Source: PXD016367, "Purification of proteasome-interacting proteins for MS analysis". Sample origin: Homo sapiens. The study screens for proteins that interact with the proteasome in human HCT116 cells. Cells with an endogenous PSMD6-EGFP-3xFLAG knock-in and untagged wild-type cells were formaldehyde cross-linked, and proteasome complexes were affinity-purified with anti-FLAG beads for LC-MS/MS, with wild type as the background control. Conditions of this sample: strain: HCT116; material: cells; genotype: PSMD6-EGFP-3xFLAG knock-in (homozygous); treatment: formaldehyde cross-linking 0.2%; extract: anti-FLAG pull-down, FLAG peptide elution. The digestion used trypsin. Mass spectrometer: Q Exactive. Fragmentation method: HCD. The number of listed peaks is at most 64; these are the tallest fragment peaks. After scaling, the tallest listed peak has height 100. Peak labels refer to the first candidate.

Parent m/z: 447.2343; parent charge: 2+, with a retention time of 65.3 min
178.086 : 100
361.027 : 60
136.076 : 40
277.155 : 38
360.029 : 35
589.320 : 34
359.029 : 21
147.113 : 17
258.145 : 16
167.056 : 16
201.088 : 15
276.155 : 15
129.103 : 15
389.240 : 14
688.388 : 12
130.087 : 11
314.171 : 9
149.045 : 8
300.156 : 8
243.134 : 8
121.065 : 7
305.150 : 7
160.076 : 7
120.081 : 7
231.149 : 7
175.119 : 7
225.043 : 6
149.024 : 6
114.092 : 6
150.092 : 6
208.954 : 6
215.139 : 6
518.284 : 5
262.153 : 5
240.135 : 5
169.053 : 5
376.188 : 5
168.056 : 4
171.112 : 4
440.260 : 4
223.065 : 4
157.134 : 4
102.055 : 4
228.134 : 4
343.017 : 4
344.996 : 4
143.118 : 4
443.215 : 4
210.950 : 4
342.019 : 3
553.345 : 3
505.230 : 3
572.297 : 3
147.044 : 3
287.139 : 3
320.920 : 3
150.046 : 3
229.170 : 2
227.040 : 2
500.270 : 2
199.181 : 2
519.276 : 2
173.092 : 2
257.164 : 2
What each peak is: {"y_1 +K": 147.113, "y_2 +E": 276.155, "y_3 +I": 389.240, "y_4 +E": 518.284, "y_5 +A": 589.320, "y_6 +V": 688.388, "b_2 +[Acetyl]-YV": 305.150, "b_3 +A": 376.188, "b_4 +E": 505.230, "y_1-H2O": 129.103, "y_1-NH3": 130.087, "y_2-H2O": 258.145, "y_4-H2O": 500.270, "y_5-NH3": 572.297, "b_2-H2O": 287.139, "a_1": 178.086, "a_2": 277.155, "VA-CO internal": 143.118, "VA internal": 171.112, "AE-CO internal": 173.092, "AE internal": 201.088, "EI-CO internal": 215.139, "EI internal": 243.134, "VAE internal": 300.156, "AEI internal": 314.171, "AEIE internal": 443.215, "immonium E": 102.055, "immonium Y": 136.076}
Proposed sequence: [Acetyl]-YVAEIEK
Conf.: 0.90
Error: -0.2 ppm | Intensity explained: 59% | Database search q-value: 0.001 | Protein: Proteasome subunit alpha type-7 (PSMA7, O14818) | Observed mass: 892.454 Da | Order not fixed by the main ion series: none